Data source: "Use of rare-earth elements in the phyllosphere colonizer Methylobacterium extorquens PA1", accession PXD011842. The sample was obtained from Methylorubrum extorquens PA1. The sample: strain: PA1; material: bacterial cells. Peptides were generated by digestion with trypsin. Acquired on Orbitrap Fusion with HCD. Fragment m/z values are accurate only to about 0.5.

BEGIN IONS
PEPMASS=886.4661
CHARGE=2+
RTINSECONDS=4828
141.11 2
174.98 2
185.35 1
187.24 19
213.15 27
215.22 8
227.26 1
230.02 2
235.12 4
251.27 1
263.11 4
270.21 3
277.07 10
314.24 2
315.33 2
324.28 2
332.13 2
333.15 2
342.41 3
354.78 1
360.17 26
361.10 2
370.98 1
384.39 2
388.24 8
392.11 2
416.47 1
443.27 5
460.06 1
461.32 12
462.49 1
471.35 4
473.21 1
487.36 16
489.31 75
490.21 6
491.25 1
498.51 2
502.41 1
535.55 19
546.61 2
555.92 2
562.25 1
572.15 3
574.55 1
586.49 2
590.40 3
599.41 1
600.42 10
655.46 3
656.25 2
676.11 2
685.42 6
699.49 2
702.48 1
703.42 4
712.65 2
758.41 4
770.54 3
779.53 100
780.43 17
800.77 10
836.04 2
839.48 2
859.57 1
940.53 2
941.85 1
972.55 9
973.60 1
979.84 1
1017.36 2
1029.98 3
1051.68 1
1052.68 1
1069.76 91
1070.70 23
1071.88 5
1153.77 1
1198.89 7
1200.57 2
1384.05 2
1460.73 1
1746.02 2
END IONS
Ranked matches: {"TIPDFEPGDTVIVNVR": 0.99}
PTMs: none | Formula: C79H126N20O26 | Calculated monoisotopic mass: 1770.9152 Da | Bond coverage: 8 of 15 | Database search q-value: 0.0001 | From protein: Large ribosomal subunit protein bL19 (rplS, A9W963) | Residues: 18-33 | Taxon: Methylorubrum extorquens | Observed mass: 1770.918 Da | Order not shown by the fragments: P3-F5, P7-D9, T10-V11, N14-R16
Fragment assignments: 388.24 [y3+]; 487.36 [y4+]; 600.42 [y5+]; 800.77 [y7+]; 1069.76 [y10+]; 535.55 [y10++]; 1198.89 [y11+]; 779.53 [y14++]; 836.04 [y15++]; 215.22 [b2+]; 703.42 [b6+]; 770.54 [y14-H2O++]; 685.42 [b6-H2O+]; 187.24 [a2+]; 972.55 [b9+ or y9+]; 1070.70 [y10+ isotope]